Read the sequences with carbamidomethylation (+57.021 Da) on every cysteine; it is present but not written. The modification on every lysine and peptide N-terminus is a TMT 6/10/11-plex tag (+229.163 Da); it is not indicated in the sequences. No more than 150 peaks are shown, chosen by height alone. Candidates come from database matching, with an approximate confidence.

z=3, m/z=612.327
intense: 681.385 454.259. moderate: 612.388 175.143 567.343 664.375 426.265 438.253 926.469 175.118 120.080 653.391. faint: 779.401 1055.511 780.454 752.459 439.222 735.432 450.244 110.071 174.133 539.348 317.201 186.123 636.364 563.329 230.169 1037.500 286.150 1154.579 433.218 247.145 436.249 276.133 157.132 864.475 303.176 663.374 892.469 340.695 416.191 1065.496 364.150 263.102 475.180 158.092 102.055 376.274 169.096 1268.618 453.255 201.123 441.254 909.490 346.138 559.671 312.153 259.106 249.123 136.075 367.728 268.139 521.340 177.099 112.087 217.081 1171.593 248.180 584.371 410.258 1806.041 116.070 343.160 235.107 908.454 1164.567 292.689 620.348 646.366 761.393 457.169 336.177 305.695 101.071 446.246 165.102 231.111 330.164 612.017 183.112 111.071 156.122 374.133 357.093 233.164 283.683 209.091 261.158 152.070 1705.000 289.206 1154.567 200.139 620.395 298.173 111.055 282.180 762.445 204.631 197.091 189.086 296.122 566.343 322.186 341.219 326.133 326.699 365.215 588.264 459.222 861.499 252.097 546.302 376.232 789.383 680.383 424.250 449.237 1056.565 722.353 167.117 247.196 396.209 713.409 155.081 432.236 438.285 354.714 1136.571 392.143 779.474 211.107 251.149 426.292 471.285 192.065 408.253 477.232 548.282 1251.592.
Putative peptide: SHLNVEFDTLFQR
Estimated confidence: 0.99
Formula: C80[13C]4H128N21[15N]O24 | Calculated monoisotopic mass: 1833.9576 Da | Share of listed intensity explained: 66% | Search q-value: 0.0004 | Neutral mass: 1833.959 Da | Order not shown by the fragments: none
Explained peaks: b4 (681.385), b2 (454.259), b3 (567.343), y5 (664.375), a2 (426.265), y7 (926.469), y1 (175.118), F immonium (120.080), a4 (653.391), y6 (779.401), y8 (1055.511), b5 (780.454), a5 (752.459), y3 (450.244), H immonium (110.071), a3 (539.348), b1 (317.201), y4 (563.329), cleaved tag (230.169), y8-H2O (1037.500), y2-NH3 (286.150), y9 (1154.579), y3-NH3 (433.218), b2-H2O (436.249), int(FQ) (276.133), y2 (303.176), b4-H2O (663.374), b6-NH3 (892.469), int(FDT) (364.150), int(FD) (263.102), y1-NH3 (158.092), E immonium (102.055), y10 (1268.618), b6 (909.490), int(FDT-H2O) (346.138), int(DTL-H2O) (312.153), R-NH3 immonium (112.087), int(DT) (217.081), b8 (1171.593), int(NVE) (343.160), int(FD-CO) (235.107), y7-H2O (908.454), y5-H2O (646.366), y6-H2O (761.393), Q immonium (101.071), b6-H2O^2+ (446.246), int(DTL) (330.164), int(EFD-H2O) (374.133), int(LF-CO) (233.164), int(LF) (261.158), a1 (289.206), b8-NH3 (1154.567), b5-H2O (762.445), int(DT-CO) (189.086), y4-NH3 (546.302), b7 (1056.565), y3-H2O (432.236), y9-H2O (1136.571), int(EFD) (392.143), int(HL) (251.149), int(FDTL) (477.232), y10-NH3 (1251.592)

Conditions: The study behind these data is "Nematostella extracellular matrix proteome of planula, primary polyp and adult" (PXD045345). The origin of the sample is Nematostella vectensis. Experimental condition: material: decellularized mesoglea (extracellular matrix). Protein digestion was performed with trypsin. Recorded on Q Exactive.